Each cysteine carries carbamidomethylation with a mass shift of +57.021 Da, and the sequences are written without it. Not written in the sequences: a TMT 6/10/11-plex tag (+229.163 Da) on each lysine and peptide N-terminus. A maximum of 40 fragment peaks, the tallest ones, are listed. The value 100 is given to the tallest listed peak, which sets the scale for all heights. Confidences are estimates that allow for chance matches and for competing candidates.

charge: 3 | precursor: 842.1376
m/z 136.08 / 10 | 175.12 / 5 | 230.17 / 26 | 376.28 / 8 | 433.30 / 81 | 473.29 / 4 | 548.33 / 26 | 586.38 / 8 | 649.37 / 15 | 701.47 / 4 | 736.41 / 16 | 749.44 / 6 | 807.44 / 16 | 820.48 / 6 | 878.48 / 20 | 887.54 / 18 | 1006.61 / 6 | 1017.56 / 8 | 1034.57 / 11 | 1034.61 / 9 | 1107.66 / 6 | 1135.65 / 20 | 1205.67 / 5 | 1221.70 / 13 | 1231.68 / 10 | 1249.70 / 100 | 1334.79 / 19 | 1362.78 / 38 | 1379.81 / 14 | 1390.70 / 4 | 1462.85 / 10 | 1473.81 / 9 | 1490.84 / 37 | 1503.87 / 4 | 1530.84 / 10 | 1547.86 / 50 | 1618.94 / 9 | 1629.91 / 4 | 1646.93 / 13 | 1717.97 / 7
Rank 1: NKGEFTNLQGVAASTN(+0.98)GK (confident, 99%)
PTMs: deamidation on N16
Matched intensity: 89%
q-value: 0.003
From protein: Tripartite motif-containing protein 2 (TRIM2, Q9C040)
Species: Homo sapiens
Precursor neutral mass: 2523.391 Da
Residues the ladder does not order: N1-K2, G3-E4
Marked peaks: 376.28 y1, 433.30 y2, 548.33 y3, 649.37 y4, 736.41 y5, 807.44 y6, 878.48 y7, 1034.57 y9, 701.47 b2, 887.54 b4, 1034.61 b5, 1135.65 b6, 1249.70 b7, 1362.78 b8, 1490.84 b9, 1547.86 b10, 1646.93 b11, 1717.97 b12, 1231.68 b7-H2O, 1473.81 b9-NH3, 1530.84 b10-NH3, 1629.91 b11-NH3, 1006.61 a5, 1107.66 a6, 1221.70 a7, 1334.79 a8, 1462.85 a9, 1618.94 a11, 230.17 tag ion

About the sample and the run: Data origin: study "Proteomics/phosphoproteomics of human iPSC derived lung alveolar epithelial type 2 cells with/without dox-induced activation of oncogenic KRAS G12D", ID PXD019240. Species of origin: Homo sapiens. The sample: strain: iPSC line with NKX2-1 GFP and SFTPC tdTomato reporters; material: iPSC-derived alveolar epithelial type 2 cells; genotype: doxycycline-inducible KRAS G12D in AAVS1; extract: whole proteome; tmt mix: doxycycline vs vehicle. Proteolysis was carried out with trypsin. Note that the instrument was Q Exactive HF-X. Note that fragments of known charge are reported as if singly charged.